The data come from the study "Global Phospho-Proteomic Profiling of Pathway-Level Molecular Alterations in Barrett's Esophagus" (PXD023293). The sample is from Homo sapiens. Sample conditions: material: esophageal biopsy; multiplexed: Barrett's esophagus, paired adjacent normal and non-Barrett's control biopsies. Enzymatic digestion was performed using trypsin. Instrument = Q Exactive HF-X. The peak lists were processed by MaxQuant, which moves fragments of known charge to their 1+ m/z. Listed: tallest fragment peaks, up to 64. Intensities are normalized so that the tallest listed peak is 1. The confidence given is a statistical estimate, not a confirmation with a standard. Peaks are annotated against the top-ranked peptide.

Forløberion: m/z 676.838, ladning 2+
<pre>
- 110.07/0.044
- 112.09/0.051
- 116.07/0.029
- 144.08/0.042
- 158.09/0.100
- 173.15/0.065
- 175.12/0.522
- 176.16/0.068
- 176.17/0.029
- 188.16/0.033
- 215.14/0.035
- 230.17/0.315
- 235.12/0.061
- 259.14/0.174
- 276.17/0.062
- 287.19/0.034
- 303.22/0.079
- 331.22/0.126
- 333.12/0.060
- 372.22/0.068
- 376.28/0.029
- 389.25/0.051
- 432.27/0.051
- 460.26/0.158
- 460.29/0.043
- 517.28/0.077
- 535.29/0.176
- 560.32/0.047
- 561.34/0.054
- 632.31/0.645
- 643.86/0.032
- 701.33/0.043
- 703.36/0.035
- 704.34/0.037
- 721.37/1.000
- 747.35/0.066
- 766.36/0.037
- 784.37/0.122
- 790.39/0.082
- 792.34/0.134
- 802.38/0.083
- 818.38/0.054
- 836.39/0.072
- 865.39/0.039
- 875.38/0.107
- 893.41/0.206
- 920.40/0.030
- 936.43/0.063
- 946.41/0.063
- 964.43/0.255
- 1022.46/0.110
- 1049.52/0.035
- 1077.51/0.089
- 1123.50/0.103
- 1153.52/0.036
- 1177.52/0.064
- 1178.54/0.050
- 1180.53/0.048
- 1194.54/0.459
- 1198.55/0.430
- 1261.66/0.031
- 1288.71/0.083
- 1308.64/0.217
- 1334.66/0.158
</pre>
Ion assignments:
112.09 immonium R-NH3
158.09 y1-NH3
175.12 y1
215.14 int(LT)
230.17 tag ion
259.14 y2-NH3
276.17 y2
303.22 a1
331.22 b1
333.12 int(C[+57.0215]TA)
372.22 y3-NH3
389.25 y3
432.27 a2
460.26 b2
460.29 y4
517.28 b3
561.34 y5
632.31 b4
703.36 y6-H2O
704.34 y6-NH3
721.37 y6
792.34 b5
818.38 y7-H2O
836.39 y7
875.38 b6-H2O
893.41 y8
936.43 a7
946.41 b7-H2O
964.43 b7
1022.46 y9
1049.52 a8
1077.51 b8
Top candidate: [+229.1629]-TEGN[+0.9840]C[+57.0215]TALTR
Estimated confidence: firm
Chemical formula: C51[13C]4H94N15[15N]O21S
Monoisotopic mass: 1351.6605 Da
Cleavages seen: 9 of 9
Source protein: Cornulin (CRNN, Q9UBG3)
Organism: Homo sapiens
Measured neutral mass: 1351.661 Da
Order not fixed by the main ion series: none